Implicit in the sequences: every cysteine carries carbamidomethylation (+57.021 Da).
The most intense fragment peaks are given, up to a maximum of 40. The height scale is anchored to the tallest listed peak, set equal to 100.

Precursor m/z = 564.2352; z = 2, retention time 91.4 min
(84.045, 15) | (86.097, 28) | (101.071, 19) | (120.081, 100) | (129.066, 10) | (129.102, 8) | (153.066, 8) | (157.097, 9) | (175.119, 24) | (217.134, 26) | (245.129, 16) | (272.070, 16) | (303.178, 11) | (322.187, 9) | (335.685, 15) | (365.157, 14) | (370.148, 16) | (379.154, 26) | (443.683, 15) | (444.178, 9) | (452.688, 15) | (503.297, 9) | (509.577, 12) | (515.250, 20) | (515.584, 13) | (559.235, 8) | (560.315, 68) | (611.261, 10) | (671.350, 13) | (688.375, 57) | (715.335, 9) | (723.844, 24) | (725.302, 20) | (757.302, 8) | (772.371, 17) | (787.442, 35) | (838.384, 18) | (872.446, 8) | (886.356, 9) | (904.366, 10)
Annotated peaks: 175.119 [y1 +R], 322.187 [y2 +F], 611.261 [y4 +CE], 725.302 [y5 +N], 838.384 [y6 +L], 272.070 [b2-H2O], 84.045 [imm. E-H2O], 86.097 [imm. L/I], 120.081 [imm. F]
Candidates, best first:
1. ECLNCEFR (99%)
Monoisotopic mass: 1126.4536 Da | Backbone bonds with an ion: 5 of 7 | Precursor neutral mass: 1126.456 Da | Residues whose order the peaks leave open: E1-C2, C5-E6

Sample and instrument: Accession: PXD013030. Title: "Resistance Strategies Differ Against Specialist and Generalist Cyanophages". The sample: organism: Synechococcus; treatment: cyanophage infection. The digestion used trypsin. Instrument: Q Exactive (fragmentation by HCD).